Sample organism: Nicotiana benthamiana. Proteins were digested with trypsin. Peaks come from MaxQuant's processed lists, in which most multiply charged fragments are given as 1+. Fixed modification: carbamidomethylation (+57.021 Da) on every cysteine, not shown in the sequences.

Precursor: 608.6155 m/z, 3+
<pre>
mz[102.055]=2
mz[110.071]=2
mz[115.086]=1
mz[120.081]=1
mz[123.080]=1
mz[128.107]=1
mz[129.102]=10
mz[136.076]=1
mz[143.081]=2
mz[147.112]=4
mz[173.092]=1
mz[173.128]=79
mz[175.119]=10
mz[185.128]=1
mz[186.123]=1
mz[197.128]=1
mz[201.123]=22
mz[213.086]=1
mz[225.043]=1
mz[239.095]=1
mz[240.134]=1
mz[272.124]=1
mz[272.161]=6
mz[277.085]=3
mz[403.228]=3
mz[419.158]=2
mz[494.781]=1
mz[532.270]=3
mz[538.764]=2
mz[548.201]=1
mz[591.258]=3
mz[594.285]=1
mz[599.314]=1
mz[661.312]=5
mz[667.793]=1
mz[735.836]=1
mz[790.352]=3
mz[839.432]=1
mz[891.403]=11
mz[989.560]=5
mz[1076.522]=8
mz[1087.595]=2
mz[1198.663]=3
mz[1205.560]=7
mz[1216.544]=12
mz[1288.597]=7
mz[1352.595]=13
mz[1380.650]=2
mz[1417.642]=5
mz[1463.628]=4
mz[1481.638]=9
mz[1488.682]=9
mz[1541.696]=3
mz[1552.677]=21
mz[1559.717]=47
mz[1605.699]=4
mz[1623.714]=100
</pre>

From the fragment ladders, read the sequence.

Precursor m/z 608.6155, charge 3+, neutral mass 1822.825 Da.

The y ladder begins at 19.018 (water plus a proton) and is read from the C-terminus:
y1 175.119: +156.101 = R
y3 403.228: +228.109 = a gap that could be D + L/I, or E + V, or M + P
y4 532.270: +129.042 = E
y5 661.312: +129.042 = E
y6 790.352: +129.040 = E
y7 891.403: +101.051 = T
y9 1076.522: +185.119 = a gap that could be G + K
y10 1205.560: +129.038 = E
y11 1352.595: +147.035 = M(+15.99)
y12 1481.638: +129.043 = E
y13 1552.677: +71.039 = A
y14 1623.714: +71.037 = A
Subtracting the last y ion from MH+: 200.12 = a gap that could be L/I + S, or T + V

b series from the N-terminal end, starting value H+ (1.007):
b2 201.123: +200.116 = a gap that could be L/I + S, or T + V
b3 272.161: +71.038 = A

Sequence with mass gaps: [gap 200.116]AAEM[+15.9949]E[gap 185.119]TEEE[gap 228.109]R.

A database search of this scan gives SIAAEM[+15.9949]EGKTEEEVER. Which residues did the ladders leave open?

SI accounts for the 200.116 gap (calc. 200.116).
GK accounts for the 185.119 gap (calc. 185.116).
VE accounts for the 228.109 gap (calc. 228.111).
Total: 1822.825 Da calculated, 1822.825 Da from the precursor.

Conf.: very strong, 99%
Peak identities: imm E at 102.055; AA-CO internal at 115.086; AA internal at 143.081; a2 at 173.128; y1 at 175.119; IA internal at 185.128; GK internal at 186.123; b2 at 201.123; AAE internal at 272.124; b3 at 272.161; EM[+15.9949] internal at 277.085; y3 at 403.228; AAEM[+15.9949] internal at 419.158; y4 at 532.270; y9 2+ at 538.764; y10-H2O 2+ at 594.285; y5 at 661.312; y11-H2O 2+ at 667.793; y6 at 790.352; y7 at 891.403; y9 at 1076.522; y10 at 1205.560; y11-CH4SO at 1288.597; y11 at 1352.595; y12-CH4SO at 1417.642; y12-H2O at 1463.628; y12 at 1481.638; y13-CH4SO at 1488.682; y13 at 1552.677; y14-CH4SO at 1559.717; y14-H2O at 1605.699; y14 at 1623.714